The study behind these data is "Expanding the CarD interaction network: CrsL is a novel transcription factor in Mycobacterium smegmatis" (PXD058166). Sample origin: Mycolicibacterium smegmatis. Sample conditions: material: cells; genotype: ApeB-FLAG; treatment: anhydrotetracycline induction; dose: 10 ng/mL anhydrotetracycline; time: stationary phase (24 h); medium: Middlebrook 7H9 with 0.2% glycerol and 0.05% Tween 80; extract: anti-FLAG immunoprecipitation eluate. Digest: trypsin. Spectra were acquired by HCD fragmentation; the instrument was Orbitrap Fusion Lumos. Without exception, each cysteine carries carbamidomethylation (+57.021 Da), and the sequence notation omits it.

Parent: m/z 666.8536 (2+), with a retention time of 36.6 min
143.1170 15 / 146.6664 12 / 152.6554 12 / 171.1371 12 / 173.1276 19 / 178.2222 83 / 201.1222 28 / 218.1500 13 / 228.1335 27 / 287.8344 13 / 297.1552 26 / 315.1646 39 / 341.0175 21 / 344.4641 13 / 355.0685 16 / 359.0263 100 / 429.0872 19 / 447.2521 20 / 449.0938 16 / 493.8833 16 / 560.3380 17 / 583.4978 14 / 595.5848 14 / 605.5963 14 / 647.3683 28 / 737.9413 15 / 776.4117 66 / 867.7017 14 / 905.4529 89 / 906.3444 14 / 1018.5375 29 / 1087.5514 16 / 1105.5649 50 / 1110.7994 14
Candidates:
* GGISLEESLQTAK (prob. 99%)
Modifications: none
Elemental formula: C56H97N15O22
Calculated mass: 1331.6933 Da
Precursor error: -0.5 ppm
Bonds covered: 8 of 12
Source protein: NADH:flavin oxidoreductase/nadh oxidase (MSMEG_1645, A0QSY4)
Location: 235-247
Taxon: Mycolicibacterium smegmatis
Neutral mass: 1331.693 Da
Stretches of unproven order: G1-I3, Q10-T11, A12-K13
What each peak is: 201.12 [y2-NH3] | 218.15 [y2] | 228.13 [b3] | 297.16 [b4-H2O] | 315.16 [b4] | 447.25 [y4] | 560.34 [y5] | 647.37 [y6] | 776.41 [y7] | 905.45 [y8] | 1018.54 [y9] | 1087.55 [y10-H2O] | 1105.56 [y10]